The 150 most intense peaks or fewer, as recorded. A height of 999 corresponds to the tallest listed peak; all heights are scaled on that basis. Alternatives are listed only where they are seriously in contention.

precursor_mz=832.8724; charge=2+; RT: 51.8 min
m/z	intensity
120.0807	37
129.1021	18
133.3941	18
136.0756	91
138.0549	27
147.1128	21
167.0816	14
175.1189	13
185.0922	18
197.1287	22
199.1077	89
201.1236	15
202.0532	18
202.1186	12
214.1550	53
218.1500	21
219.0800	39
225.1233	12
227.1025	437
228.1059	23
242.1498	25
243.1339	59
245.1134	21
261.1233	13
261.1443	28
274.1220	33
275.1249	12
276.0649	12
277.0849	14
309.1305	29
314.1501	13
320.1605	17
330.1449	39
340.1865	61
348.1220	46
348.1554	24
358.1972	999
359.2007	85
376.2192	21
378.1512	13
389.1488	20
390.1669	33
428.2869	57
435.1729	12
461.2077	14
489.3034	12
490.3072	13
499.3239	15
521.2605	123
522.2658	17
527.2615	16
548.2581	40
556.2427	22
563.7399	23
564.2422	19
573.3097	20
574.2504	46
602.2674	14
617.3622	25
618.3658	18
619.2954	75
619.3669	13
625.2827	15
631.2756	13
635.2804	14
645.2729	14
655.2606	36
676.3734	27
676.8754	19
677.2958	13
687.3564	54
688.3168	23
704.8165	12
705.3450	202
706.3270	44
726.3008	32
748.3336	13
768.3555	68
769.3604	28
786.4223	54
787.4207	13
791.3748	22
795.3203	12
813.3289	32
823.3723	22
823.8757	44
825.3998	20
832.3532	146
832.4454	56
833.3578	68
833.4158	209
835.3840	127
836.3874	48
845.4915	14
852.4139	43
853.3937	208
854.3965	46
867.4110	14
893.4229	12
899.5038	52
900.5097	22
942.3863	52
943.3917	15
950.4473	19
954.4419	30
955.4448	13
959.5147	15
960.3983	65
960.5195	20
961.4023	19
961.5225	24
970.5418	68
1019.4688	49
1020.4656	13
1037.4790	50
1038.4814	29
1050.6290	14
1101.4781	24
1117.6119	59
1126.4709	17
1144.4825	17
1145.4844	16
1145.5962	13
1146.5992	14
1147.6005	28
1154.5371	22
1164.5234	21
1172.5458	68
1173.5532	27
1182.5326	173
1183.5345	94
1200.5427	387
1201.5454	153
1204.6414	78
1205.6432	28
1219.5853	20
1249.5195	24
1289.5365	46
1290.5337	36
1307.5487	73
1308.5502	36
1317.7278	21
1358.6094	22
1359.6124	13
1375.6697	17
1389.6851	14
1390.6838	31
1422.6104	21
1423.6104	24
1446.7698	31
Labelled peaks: y2 261.14, y3 358.20, y4 521.26, y6 705.35, y7 852.41, b6 655.26, b7 726.30, b8 813.33, b9 960.40, b11 1144.48, b12 1307.55, y2-18 243.13, y3-18 340.19, b8-18 795.32, b9-18 942.39, b11-18 1126.47, b11-18^2+ 563.74, b12-18 1289.54, b12-18^2+ 645.27, GIA internal 242.15, PSY-18 internal 330.14, PSY internal 348.16, YPE internal 390.17, PSYPE internal 574.25, imm F 120.08, imm Y 136.08, y3 iso1 359.20, y4 iso1 522.27, b11-18^2+ iso1 564.24, b9-18 iso1 943.39, b9 iso1 961.40, b11 iso1 1145.48, b12-18 iso1 1290.53, b12 iso1 1308.55
Possible peptides:
1. GNH(+15.99)C(+57.02)GIASFPSYPEI (long shot, 35%)
Precursor neutral mass: 1663.730 Da

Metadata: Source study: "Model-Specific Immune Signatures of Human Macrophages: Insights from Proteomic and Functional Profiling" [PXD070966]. The biological material was derived from Homo sapiens. Conditions of this sample: material: PBMC-derived macrophages; treatment: IFN-gamma; dose: 10 ng/mL; time: 48 h; medium: RPMI-1640 with 5% human serum and M-CSF. The proteins were cleaved with trypsin. The fragmentation method was HCD, and the measurements were made on Orbitrap Exploris 480.